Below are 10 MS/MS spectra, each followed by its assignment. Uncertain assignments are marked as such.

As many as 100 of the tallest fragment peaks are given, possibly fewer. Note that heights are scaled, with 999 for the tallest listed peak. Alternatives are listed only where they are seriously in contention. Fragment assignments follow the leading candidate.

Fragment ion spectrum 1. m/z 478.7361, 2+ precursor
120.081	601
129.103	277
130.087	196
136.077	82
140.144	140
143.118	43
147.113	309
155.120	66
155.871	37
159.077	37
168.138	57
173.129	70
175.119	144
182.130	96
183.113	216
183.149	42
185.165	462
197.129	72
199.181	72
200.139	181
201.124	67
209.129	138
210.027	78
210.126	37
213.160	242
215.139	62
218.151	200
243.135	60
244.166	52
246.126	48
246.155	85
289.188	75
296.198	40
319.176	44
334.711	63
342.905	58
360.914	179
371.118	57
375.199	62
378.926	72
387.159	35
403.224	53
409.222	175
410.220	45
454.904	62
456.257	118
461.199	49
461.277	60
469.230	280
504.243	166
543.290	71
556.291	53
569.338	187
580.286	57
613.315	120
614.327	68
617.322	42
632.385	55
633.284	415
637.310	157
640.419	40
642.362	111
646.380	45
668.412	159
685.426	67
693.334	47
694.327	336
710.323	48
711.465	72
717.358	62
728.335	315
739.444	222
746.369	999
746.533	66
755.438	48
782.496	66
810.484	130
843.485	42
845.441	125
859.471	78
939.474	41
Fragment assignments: y1 (175.119) | y2 (246.155) | y3 (409.222) | y4 (556.291) | y5 (613.315) | y6 (728.335) | b6 (710.323) | b2-H2O (210.126) | a2 (200.139) | precursor-H2O++ (469.230) | immonium F (120.081) | immonium Y (136.077)
Sequence: QVDGFYAR at M+1
Confidence in the match: very likely
Other possibilities: none in contention

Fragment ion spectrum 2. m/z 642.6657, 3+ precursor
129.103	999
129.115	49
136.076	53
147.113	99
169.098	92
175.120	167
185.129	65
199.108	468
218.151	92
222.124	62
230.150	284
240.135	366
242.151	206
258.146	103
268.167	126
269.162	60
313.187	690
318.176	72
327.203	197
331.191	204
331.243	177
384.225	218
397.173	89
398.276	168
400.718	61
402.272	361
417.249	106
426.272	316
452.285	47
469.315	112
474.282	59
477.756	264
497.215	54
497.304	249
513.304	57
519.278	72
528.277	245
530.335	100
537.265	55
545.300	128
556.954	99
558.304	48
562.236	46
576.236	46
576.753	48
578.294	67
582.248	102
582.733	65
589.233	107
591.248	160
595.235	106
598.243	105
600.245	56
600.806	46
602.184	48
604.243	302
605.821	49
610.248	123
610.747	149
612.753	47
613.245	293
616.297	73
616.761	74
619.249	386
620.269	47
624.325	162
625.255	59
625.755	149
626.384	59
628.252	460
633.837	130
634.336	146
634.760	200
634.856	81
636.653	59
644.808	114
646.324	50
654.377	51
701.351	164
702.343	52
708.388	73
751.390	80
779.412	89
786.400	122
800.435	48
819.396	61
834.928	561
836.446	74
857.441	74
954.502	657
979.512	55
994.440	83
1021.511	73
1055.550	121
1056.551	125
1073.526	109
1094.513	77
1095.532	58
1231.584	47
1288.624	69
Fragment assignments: y1 (175.120) | y3 (474.282) | y5 (708.388) | y6 (779.412) | y8 (979.512) | y9 (1094.513) | y10 (1231.584) | y10++ (616.297) | y11 (1288.624) | y11++ (644.808) | y12++ (701.351) | y14++ (786.400) | y15++ (834.928) | y15+++ (556.954) | b2 (258.146) | b2-H2O (240.135) | b3-H2O++ (169.098) | b12-H2O++ (600.806) | a2 (230.150) | a3 (327.203) | immonium R (129.115) | immonium Y (136.076)
Sequence: EKPAVLGHDEAAYAK(+57.02)NR
Confidence in the match: likely
Other possibilities: none in contention

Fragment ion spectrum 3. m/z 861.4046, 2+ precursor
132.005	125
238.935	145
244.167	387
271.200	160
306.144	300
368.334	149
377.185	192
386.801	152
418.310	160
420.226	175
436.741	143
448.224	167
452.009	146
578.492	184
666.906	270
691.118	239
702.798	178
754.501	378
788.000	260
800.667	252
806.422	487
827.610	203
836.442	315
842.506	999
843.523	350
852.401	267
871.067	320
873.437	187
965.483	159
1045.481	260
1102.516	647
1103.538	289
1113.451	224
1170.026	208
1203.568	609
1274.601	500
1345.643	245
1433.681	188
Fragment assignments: y8 (873.437) | y10 (1045.481) | y11 (1102.516) | y12 (1203.568) | y13 (1274.601) | y14 (1345.643) | b3 (306.144) | b4 (377.185) | b5 (448.224) | a5 (420.226) | precursor-H2O++ (852.401)
Sequence: AYAAAATGGDGDDVLQAR
Confidence in the match: likely
Other possibilities: AYAAATAGGDGDDVLQAR [long shot]
More than one peptide fits the precursor and some of the fragments.

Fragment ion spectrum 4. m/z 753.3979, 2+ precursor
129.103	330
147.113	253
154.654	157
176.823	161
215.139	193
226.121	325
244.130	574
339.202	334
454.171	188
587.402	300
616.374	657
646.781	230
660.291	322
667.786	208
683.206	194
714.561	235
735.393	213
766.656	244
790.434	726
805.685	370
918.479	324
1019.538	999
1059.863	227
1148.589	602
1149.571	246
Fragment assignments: y1 (147.113) | y6 (616.374) | y8 (790.434) | y9 (918.479) | y10 (1019.538) | y11 (1148.589) | b3 (244.130) | y1-H2O (129.103) | b3-H2O (226.121) | b4-H2O (339.202) | internal TL (215.139)
Sequence: AATLETQSSPTSALK at M+1
Confidence in the match: near certain
Other possibilities: none in contention

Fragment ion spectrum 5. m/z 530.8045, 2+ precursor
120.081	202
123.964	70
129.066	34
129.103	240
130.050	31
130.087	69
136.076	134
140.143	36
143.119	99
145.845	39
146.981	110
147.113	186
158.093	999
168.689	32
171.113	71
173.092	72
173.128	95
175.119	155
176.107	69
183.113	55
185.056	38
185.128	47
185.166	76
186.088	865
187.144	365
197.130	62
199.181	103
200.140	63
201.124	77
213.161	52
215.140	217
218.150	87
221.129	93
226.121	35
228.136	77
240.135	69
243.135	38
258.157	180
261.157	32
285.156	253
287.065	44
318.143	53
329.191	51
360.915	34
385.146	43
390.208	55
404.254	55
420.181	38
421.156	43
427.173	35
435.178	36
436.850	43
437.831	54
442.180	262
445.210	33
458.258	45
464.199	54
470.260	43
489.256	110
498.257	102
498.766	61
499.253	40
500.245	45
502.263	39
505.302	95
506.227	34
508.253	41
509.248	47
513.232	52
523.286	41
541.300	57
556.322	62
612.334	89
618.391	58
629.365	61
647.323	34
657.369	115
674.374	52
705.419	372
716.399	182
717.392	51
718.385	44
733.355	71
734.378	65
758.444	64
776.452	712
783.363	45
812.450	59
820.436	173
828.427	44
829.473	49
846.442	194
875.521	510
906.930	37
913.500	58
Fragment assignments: y1 (147.113) | y2 (218.150) | y4 (404.254) | y5 (505.302) | y6 (618.391) | y7 (705.419) | y8 (776.452) | y9 (875.521) | b2 (186.088) | b3 (285.156) | y1-H2O (129.103) | y1-NH3 (130.087) | y2-H2O (200.140) | y2-NH3 (201.124) | y8-H2O (758.444) | a2 (158.093) | internal AV-CO (143.119) | internal AV (171.113) | internal LT-CO (187.144) | internal LT-H2O (197.130) | internal LT (215.140)
Sequence: (+57.02)-GAVASLTSVAK
Confidence in the match: likely
Other possibilities: none in contention

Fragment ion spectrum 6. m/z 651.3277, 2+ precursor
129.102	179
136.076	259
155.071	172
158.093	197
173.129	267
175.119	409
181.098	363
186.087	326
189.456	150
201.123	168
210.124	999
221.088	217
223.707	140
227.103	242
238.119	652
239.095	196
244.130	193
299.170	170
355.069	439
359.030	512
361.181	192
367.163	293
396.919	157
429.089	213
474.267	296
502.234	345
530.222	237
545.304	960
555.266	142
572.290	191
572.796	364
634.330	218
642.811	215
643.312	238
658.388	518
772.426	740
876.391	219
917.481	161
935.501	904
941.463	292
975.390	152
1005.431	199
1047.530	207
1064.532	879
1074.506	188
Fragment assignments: y1 (175.119) | y3 (361.181) | y4 (474.267) | y5 (545.304) | y6 (658.388) | y7 (772.426) | y8 (935.501) | y9 (1064.532) | b3 (238.119) | b4 (367.163) | b5 (530.222) | b9 (941.463) | y1-NH3 (158.093) | y8-H2O (917.481) | y9-NH3 (1047.530) | y10-H2O++ (572.290) | y10-NH3++ (572.796) | a3 (210.124) | precursor-NH3++ (642.811) | internal T(-18.01)P (181.098) | internal PE (227.103) | internal NIA (299.170) | immonium Y (136.076) | precursor-NH3++ M+1 (643.312)
Sequence: GT(-18.01)PEYNIALGER
Confidence in the match: likely
Other possibilities: GTPE(-18.01)YNIALGER [long shot]
The peaks do not settle the modification site.

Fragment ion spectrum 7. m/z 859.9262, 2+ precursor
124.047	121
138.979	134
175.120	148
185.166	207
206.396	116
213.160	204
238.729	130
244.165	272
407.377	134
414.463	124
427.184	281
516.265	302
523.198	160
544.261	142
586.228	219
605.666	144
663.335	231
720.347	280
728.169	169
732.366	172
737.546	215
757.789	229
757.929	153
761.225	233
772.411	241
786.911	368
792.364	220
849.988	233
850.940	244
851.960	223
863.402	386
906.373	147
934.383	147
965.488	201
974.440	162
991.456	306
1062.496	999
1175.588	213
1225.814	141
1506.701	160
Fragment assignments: y7 (663.335) | y8 (792.364) | y9 (863.402) | y10 (991.456) | y11 (1062.496) | y12 (1175.588) | y15 (1506.701) | b2 (213.160) | b5 (544.261) | y10-NH3 (974.440) | a2 (185.166) | a5 (516.265)
Sequence: LVDDTIAQAQ(+0.98)TSGEAAK
Confidence in the match: very likely
Other possibilities: none in contention

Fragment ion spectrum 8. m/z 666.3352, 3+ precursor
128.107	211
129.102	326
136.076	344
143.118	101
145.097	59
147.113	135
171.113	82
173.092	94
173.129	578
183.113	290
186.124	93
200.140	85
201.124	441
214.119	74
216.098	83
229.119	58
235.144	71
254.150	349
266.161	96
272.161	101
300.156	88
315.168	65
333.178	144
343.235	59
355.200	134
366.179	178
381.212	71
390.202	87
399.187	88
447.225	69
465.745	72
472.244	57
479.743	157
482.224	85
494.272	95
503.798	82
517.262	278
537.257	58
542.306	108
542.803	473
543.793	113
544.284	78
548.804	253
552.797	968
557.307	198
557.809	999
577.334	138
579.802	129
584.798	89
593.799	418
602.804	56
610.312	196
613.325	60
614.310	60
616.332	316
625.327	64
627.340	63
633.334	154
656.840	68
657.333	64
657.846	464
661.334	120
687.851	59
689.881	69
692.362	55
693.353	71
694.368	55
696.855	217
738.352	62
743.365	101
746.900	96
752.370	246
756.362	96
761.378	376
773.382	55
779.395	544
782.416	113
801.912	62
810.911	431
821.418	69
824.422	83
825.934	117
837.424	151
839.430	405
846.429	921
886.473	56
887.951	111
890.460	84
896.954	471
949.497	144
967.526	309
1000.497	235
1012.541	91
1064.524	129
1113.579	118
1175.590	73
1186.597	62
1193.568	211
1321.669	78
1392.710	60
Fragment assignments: none
Sequence: no confident match

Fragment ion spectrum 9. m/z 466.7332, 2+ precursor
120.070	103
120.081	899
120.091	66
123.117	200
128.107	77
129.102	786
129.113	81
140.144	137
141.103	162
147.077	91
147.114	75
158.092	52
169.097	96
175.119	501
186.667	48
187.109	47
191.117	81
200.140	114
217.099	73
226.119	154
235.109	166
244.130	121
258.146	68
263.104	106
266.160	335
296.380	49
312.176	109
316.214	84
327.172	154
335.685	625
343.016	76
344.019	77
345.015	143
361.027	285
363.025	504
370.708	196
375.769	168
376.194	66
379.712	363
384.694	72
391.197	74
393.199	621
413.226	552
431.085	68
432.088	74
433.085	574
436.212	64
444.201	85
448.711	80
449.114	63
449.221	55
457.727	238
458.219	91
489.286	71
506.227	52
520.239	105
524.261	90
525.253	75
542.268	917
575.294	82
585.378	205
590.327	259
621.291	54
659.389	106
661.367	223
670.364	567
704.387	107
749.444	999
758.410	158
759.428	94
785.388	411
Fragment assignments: y1 (175.119) | y2 (312.176) | y3 (413.226) | y4 (542.268) | y5 (670.364) | y5++ (335.685) | y6 (785.388) | y6++ (393.199) | b2 (263.104) | b3 (391.197) | b4 (520.239) | b5 (621.291) | y1-NH3 (158.092) | y4-H2O (524.261) | y5-NH3++ (327.172) | a2 (235.109) | precursor-H2O++ (457.727) | precursor-NH3++ (458.219) | internal DK (244.130) | internal KE (258.146) | immonium F (120.081) | immonium R (129.113)
Sequence: FDKETHR
Confidence in the match: near certain
Other possibilities: none in contention

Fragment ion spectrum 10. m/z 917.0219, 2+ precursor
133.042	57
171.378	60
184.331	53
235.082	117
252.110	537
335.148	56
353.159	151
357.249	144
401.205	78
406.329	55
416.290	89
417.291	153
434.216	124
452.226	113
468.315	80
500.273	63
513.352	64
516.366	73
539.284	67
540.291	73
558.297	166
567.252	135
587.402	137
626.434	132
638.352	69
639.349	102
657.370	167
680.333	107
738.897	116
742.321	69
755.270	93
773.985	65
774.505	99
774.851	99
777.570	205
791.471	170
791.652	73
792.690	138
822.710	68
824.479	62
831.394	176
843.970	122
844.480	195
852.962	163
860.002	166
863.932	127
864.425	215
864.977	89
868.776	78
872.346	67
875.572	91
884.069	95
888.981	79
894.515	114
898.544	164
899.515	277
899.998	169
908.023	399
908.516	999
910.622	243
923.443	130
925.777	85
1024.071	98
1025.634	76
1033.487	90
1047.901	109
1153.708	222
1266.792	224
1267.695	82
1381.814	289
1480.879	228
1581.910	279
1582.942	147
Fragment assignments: y3 (357.249) | y4 (513.352) | y5 (626.434) | y7 (910.622) | y8 (1025.634) | y9 (1153.708) | y10 (1266.792) | y11 (1381.814) | y12 (1480.879) | y13++ (791.471) | y14++ (860.002) | b2 (252.110) | b3 (353.159) | b4 (452.226) | b5 (567.252) | b6 (680.333) | b12++ (738.897) | b14++ (843.970) | b2-NH3 (235.082) | b3-H2O (335.148) | b4-H2O (434.216) | precursor-H2O++ (908.023) | precursor-NH3++ (908.516)
Sequence: NHTVDIQDK(+57.02)VLRPLK
Confidence in the match: likely
Other possibilities: none in contention

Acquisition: The proteins had been digested by trypsin. Precursors were fragmented using HCD; instrument: LTQ Orbitrap Elite.